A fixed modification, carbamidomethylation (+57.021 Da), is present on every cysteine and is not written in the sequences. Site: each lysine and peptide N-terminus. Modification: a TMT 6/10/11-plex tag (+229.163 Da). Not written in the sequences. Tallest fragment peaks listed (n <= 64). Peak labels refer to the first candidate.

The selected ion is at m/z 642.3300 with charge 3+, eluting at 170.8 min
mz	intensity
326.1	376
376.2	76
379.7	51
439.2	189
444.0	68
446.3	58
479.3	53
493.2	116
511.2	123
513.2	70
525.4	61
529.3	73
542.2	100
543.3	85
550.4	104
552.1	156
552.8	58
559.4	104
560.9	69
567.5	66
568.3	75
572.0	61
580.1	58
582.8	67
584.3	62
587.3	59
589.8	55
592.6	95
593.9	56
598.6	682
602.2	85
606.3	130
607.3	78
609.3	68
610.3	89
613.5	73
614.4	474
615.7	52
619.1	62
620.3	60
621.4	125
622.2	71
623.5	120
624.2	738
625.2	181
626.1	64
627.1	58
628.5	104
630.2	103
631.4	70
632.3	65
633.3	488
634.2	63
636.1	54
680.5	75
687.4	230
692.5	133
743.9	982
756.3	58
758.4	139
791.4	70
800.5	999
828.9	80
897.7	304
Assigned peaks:
y3 326.1
y4 439.2
b8-18^2+ 550.4
y5 552.1
b8^2+ 559.4
y10^2+ 584.3
b9-18^2+ 614.4
b9^2+ 623.5
y6 680.5
b10^2+ 687.4
b11^2+ 743.9
b5 758.4
b12^2+ 800.5
b13^2+ 828.9
b14^2+ 897.7
Best candidate: ISQAEEDDQQLLGHL
Confidence: strong, 90%
Competing matches: n/a
PTMs: only the fixed ones; Formula: C79[13C]4H134N21[15N]O30; Matched intensity: 45%; Backbone bonds with an ion: 8 of 14; From protein: Histidine triad nucleotide binding protein 2 (Hint2, D4AB01); Protein positions: 126-140; Species: Rattus norvegicus; Neutral mass: 1923.968 Da; Cleavage: one end was not made by the enzyme

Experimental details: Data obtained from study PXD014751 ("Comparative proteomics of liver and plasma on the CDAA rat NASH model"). The sample derives from Rattus norvegicus. Sample details: strain: Han Wistar (RjHan:WI); time: 12 weeks on diet; diet: CDAA and CSAA animals mixed in one TMT plex. Cleaved with trypsin. Measured on Orbitrap Fusion Lumos (CID). The fragment scans are low resolution (about ±0.5 m/z).